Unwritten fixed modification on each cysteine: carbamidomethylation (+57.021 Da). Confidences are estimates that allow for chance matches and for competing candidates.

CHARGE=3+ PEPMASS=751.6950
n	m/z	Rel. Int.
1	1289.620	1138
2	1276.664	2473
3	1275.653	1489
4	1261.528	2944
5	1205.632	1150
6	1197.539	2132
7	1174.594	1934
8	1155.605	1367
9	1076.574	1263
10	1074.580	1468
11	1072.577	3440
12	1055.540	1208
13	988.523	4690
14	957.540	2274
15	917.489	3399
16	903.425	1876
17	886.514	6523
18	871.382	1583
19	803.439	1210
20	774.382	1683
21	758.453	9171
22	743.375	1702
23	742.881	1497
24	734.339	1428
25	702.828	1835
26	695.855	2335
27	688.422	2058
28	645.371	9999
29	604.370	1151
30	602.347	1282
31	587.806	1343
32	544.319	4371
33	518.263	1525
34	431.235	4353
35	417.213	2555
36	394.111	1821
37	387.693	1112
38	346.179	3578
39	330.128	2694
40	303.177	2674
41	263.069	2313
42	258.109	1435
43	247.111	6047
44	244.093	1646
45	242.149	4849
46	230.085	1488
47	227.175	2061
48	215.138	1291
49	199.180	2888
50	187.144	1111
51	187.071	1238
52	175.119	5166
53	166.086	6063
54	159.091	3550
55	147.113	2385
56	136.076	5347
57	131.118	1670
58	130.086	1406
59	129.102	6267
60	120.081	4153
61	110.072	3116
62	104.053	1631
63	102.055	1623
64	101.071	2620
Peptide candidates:
  VM[+15.9949]VATQQEMM[+15.9949]DAQLTLQQR, probability 0.70
  VM[+15.9949]VATQQEM[+15.9949]MDAQLTLQQR, probability 0.25
The fragments leave the site open.
Protein match: NADH dehydrogenase [ubiquinone] 1 beta subcomplex subunit 7 (Ndufb7, Q9CR61) | Position in protein: 38-56
Annotation, assuming the first:
| m/z | ion |
|---|---|
| 175.119 | y1+ |
| 303.177 | y2+ |
| 431.235 | y3+ |
| 544.319 | y4+ |
| 645.371 | y5+ |
| 758.453 | y6+ |
| 886.514 | y7+ |
| 957.540 | y8+ |
| 1072.577 | y9+ |
| 247.111 | b2+ |
| 346.179 | b3+ |
| 417.213 | b4+ |
| 518.263 | b5+ |
| 774.382 | b7+ |
| 903.425 | b8+ |
| 1055.540 | y9-NH3+ |
| 1155.605 | y10-CH4SO+ |
| 394.111 | int. MM[+15.9949]D |
| 101.071 | imm Q |
| 102.055 | imm E |
| 104.053 | imm M |

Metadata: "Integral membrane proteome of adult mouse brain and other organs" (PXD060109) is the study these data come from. Sample organism: Mus musculus. Sample conditions: genotype: wild type; material: spleen; extract: integral membrane fraction (carbonate-extracted); time: adult. The digestion used trypsin.